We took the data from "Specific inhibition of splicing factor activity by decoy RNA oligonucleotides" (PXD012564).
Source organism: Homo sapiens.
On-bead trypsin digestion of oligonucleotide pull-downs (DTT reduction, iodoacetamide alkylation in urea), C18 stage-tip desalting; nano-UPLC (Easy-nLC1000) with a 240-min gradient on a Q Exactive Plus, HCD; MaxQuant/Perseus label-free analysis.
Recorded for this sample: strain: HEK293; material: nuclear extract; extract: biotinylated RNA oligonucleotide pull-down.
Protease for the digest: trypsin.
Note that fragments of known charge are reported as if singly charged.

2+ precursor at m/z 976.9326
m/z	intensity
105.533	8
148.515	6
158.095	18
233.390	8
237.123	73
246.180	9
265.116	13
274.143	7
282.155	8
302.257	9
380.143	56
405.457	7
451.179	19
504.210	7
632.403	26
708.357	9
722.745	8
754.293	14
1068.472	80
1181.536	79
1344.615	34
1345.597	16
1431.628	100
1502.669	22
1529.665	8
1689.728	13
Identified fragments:
a2	237.123
y2	246.180
b2	265.116
b3	380.143
b4	451.179
b5-H2O	504.210
y6	708.357
b7-H2O	754.293
y9	1068.472
y10	1181.536
y11	1344.615
y12	1431.628
y13	1502.669
Leading candidate: TYDAASYIC(cam)EAAFDEVK
Match probability: 0.99
Other contenders: none
Monoisotopic mass: 1951.8510 Da | Error: -0.2 ppm | Bond coverage: 9 of 16 | Organism: Homo sapiens | Order taken from the database: T1-Y2, C9-A11, A12-E15, V16-K17